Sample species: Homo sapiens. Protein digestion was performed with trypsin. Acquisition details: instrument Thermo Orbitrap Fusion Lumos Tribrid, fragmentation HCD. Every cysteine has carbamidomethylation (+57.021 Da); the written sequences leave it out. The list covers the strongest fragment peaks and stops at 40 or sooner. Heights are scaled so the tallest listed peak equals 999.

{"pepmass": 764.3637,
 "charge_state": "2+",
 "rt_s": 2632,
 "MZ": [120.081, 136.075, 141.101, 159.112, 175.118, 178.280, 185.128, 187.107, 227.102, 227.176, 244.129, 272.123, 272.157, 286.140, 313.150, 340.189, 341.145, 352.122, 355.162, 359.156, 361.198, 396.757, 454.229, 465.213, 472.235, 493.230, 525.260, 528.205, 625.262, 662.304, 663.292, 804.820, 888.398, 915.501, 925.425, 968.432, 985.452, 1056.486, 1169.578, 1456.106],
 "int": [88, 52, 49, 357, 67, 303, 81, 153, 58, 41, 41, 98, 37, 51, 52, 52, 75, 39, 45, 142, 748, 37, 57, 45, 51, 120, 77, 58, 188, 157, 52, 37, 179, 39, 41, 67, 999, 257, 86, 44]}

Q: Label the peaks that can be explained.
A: 175.12: y1 +R | 361.20: y2 +W | 662.30: y4 +WD | 888.40: y6 +PE | 985.45: y7 +P | 493.23: y7++ | 1056.49: y8 +A | 1169.58: y9 +L | 187.11: b2 +SV | 244.13: b3 +G | 359.16: b4 +D | 472.24: b5 +L | 968.43: y7-NH3 | 341.15: b4-H2O | 454.23: b5-H2O | 525.26: b6-H2O | 159.11: a2 | 185.13: LA internal | 227.10: PE internal | 272.12: VGD internal | 286.14: GDL internal | 528.21: PEWD internal | 625.26: PPEWD internal

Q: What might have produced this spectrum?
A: SVGDLAPPEWDWR (0.99)